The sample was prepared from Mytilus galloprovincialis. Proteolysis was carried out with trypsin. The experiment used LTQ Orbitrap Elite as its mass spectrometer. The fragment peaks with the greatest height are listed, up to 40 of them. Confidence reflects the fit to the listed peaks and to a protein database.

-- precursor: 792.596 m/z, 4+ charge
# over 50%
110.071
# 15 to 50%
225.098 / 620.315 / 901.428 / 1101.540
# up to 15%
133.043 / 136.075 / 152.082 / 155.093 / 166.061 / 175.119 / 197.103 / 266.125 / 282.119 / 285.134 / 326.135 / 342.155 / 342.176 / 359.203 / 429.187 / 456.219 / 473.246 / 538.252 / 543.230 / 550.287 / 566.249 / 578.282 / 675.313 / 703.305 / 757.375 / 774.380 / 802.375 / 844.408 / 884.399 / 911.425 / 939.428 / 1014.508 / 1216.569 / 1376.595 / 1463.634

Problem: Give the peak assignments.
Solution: 175.12: y1, 359.20: y3, 473.25: y4, 620.32: y5, 757.38: y6, 844.41: y7, 901.43: y8, 1014.51: y9, 1101.54: y10, 1216.57: y11, 1376.60: y12, 1463.63: y13, 225.10: b2, 566.25: b5, 703.31: b6, 802.38: b7, 939.43: b8, 342.18: y3-NH3, 456.22: y4-NH3, 884.40: y8-NH3, 197.10: a2, 538.25: a5, 675.31: a6, 774.38: a7, 266.13: internal-HQ, 282.12: internal-SHG, 285.13: internal-FH, 342.16: internal-HGF, 429.19: internal-HQY, 110.07: imm H, 133.04: imm C(cam), 136.08: imm Y

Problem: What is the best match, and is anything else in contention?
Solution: HSHGFHVHQYGDTSNSC(+57.02)DSLGSHFNPSR
Reliability: 0.99
Runners-up: nothing close

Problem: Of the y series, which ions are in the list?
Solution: y1, y3, y4, y5, y6, y7, y8, y9, y10, y11, y12 and y13.

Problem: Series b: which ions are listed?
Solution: b2, b5, b6, b7 and b8.

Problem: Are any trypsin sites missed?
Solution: Missed sites: 0.

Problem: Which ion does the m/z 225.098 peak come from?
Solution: m/z 225.098, ion b2, the first 2 residues (HS), charge 1+.